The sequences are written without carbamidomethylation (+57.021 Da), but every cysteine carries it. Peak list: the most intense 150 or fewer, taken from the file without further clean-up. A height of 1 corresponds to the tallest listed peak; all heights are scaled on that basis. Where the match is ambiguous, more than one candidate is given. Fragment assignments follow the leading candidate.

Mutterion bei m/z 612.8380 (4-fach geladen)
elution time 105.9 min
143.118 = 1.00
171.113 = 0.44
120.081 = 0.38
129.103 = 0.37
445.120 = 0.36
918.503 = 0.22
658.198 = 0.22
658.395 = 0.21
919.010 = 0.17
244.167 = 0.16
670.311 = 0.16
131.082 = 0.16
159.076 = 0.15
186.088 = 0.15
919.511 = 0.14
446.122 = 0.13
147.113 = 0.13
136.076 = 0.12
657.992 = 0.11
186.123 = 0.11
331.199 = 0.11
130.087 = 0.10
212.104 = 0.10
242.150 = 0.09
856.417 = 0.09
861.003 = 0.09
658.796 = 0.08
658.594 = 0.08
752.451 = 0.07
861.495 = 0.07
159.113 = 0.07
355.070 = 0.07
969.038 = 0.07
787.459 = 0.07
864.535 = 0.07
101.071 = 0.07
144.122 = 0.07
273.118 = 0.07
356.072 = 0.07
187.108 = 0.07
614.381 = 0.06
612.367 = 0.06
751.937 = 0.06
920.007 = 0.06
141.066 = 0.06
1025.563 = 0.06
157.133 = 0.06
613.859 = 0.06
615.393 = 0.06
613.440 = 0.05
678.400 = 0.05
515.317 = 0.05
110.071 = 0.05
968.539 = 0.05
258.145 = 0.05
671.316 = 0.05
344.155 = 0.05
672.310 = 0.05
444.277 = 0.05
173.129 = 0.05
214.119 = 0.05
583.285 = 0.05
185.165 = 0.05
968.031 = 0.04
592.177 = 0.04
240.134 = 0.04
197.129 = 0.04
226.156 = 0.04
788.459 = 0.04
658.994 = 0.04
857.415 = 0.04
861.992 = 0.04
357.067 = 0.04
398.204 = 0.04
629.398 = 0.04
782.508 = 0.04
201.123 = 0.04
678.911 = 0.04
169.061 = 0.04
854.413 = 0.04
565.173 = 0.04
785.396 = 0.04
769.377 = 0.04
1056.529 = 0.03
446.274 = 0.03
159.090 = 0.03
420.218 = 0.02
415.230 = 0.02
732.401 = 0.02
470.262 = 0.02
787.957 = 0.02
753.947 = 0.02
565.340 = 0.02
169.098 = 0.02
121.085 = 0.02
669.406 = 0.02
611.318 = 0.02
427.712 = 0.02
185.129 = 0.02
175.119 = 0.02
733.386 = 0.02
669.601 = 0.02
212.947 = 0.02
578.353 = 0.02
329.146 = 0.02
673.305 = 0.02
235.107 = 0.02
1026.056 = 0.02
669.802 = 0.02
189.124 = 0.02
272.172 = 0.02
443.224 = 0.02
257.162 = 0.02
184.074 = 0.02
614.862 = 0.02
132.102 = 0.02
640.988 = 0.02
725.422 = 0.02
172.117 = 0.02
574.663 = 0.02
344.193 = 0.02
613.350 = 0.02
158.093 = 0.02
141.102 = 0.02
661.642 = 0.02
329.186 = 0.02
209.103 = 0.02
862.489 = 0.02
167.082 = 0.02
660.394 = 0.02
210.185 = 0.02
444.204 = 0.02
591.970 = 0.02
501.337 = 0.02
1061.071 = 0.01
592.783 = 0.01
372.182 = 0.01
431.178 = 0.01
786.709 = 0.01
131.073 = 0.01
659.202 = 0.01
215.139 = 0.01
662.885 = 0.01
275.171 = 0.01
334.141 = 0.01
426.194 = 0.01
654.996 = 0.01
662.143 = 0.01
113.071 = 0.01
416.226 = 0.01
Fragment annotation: 143.118 a2, 171.113 b2, 120.081 immonium F, 129.103 y1-H2O, 918.503 y16++, 919.010 y16++ isotope, 244.167 y2, 131.082 int AS-CO, 159.076 int AS, 186.088 int AN, 919.511 y16++ 2nd isotope, 147.113 y1, 136.076 immonium Y, 186.123 int NV-CO, 331.199 y3, 130.087 y1-NH3, 242.150 b3, 861.003 y15++, 969.038 y17++ 2nd isotope, 787.459 y14++, 864.535 y8, 144.122 a2 isotope, 273.118 int SAN, 751.937 y13++, 920.007 y16++ 3rd isotope, 141.066 int AS-H2O, 157.133 int LA-CO, 678.400 y12++, 515.317 y5, 110.071 immonium H, 968.539 y17++ isotope, 344.155 int ASAN, 444.277 y4, 173.129 int SL-CO, 214.119 int NV, 968.031 y17++, 226.156 y2-H2O, 788.459 y14++ 2nd isotope, 201.123 int SL, 787.957 y14++ isotope, 121.085 immonium F isotope, 669.406 y12-H2O++, 185.129 int LA, 578.353 y10++, 329.146 int NVD, 235.107 int FS, 172.117 b2 isotope, 158.093 int AN-CO, 329.186 b4, 334.141 int DFA
Interpretation: GLASANVDFAFSLYKHLVALSPK (confident)
Modifications: none
Precursor error: +0.7 ppm
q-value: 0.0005
Observed mass: 2447.323 Da

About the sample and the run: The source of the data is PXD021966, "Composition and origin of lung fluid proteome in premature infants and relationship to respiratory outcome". Origin (species): Homo sapiens. The sample: material: blood plasma; clinical group: intubated premature infant with lung injury. Proteolytic enzyme: trypsin. MS instrument: Q Exactive | fragmentation: HCD.